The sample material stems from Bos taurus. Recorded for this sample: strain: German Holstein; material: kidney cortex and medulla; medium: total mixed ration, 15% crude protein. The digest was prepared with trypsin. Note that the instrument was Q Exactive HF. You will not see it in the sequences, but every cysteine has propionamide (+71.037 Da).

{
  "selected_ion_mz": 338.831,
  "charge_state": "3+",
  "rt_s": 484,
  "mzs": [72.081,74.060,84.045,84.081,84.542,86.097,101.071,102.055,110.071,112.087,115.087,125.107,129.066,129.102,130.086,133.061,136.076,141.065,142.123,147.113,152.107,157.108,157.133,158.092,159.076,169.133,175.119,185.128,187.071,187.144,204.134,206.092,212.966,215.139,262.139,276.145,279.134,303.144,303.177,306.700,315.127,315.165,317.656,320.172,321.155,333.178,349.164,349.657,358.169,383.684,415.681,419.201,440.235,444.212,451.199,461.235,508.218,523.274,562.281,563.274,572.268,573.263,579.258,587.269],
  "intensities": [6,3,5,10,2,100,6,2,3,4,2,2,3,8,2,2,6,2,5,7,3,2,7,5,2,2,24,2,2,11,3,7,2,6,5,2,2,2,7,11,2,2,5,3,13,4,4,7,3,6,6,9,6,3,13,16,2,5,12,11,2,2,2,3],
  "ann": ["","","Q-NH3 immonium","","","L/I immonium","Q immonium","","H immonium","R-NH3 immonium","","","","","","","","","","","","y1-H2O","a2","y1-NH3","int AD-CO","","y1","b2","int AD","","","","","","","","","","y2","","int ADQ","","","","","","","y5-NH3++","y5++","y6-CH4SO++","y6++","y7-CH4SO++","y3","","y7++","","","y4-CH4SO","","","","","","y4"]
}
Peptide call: LADQM(+15.99)HQR, confident, 99%
Mods: oxidation on M5
Calculated monoisotopic mass: 1013.4713 Da
Intensity explained: 54%
Cleavages seen: 7 of 7
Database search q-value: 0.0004
From protein: Acyl-CoA dehydrogenase family member 11 (ACAD10, A0A3Q1M516)
Protein positions: 759-766
Species: Bos taurus
Neutral mass: 1013.471 Da
Order taken from the database: none